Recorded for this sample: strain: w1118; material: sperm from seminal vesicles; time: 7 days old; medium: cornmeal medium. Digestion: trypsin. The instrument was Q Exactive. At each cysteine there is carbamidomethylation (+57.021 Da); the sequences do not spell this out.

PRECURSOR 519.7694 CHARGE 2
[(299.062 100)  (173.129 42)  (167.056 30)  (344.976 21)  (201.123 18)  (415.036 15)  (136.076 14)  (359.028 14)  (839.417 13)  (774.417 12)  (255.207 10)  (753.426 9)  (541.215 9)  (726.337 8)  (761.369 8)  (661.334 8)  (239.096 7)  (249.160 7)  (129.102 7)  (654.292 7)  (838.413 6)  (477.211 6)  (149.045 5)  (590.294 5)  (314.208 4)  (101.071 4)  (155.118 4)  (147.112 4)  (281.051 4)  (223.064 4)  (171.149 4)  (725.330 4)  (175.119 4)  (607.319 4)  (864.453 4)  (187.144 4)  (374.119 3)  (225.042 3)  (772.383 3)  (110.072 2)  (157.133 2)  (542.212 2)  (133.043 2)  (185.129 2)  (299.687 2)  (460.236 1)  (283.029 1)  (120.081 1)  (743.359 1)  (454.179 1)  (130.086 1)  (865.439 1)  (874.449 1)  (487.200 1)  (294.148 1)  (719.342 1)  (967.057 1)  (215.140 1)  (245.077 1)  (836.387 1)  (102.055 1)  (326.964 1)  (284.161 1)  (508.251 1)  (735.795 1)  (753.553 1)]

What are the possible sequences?
TVLAISCM[+15.9949]K
Confidence: 99%

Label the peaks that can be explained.
129.102 -> y1-H2O, 130.086 -> y1-NH3, 133.043 -> imm(C(cam)), 147.112 -> y1, 173.129 -> a2, 201.123 -> b2, 294.148 -> y2, 314.208 -> b3, 454.179 -> y3, 460.236 -> y8-H2O++, 477.211 -> y4-CH4SO, 541.215 -> y4, 590.294 -> y5-CH4SO, 654.292 -> y5, 661.334 -> y6-CH4SO, 725.330 -> y6, 774.417 -> y7-CH4SO, 838.413 -> y7

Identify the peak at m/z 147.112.
The ion y1 accounts for m/z 147.112: the last residue (K), charge 1+.

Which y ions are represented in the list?
y1, y2, y3, y4, y5, y6 and y7.

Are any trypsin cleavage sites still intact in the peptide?
It has none.

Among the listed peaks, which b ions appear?
b2 and b3.